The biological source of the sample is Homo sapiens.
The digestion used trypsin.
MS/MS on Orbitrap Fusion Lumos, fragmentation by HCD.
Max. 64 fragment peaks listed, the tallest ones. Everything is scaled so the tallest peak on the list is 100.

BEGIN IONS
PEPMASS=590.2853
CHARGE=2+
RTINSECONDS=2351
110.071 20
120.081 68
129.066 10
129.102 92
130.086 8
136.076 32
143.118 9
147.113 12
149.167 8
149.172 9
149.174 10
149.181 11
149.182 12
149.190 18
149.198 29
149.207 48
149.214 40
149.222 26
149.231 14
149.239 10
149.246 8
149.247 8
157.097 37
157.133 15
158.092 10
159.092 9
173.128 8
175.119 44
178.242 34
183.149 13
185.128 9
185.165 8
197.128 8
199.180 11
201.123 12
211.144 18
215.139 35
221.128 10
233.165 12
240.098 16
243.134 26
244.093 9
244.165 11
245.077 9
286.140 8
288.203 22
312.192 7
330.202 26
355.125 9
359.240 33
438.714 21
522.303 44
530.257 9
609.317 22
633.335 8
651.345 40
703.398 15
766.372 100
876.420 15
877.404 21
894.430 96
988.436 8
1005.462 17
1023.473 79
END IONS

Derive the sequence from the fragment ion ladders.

The uncharged mass of the precursor at m/z 590.2853 (2+) is 1178.556 Da.

y ions, from the C-terminus, starting at water plus a proton (19.018):
y1 175.119: +156.101 = R
y2 288.203: +113.084 = L/I
y3 359.240: +71.037 = A
y4 522.303: +163.063 = Y
y5 651.345: +129.042 = E
y6 766.372: +115.027 = D
y7 894.430: +128.058 = Q
y8 1023.473: +129.043 = E
From: last y ion; to: whole peptide (MH+); difference: 156.09 = a gap (could be R, or G + V, in either order)

b series, reading in from the N-terminus, initial value a proton (1.007):
b ion 157.097: +156.090 = a gap (could be R, or G + V, in either order)
b ion 286.140: +129.043 = E

These singly charged ions give only part of the sequence: (156.090 Da)EQDEYALR. L = Leu or Ile.

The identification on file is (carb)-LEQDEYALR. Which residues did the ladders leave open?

156.090 = (carb)-L (calculated 156.090)
The whole peptide comes to 1178.557 Da, against 1178.556 measured.

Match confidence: 90%
Ions assigned:
a1 129.102
immonium Y 136.076
b1 157.097
int(AL-CO) 157.133
y1-NH3 158.092
y1 175.119
int(AL) 185.128
int(QD) 244.093
int(DE) 245.077
b2 286.140
y2 288.203
y3 359.240
y7-H2O^2+ 438.714
y4 522.303
y5-H2O 633.335
y5 651.345
y6 766.372
y7-H2O 876.420
y7-NH3 877.404
y7 894.430
y8 1023.473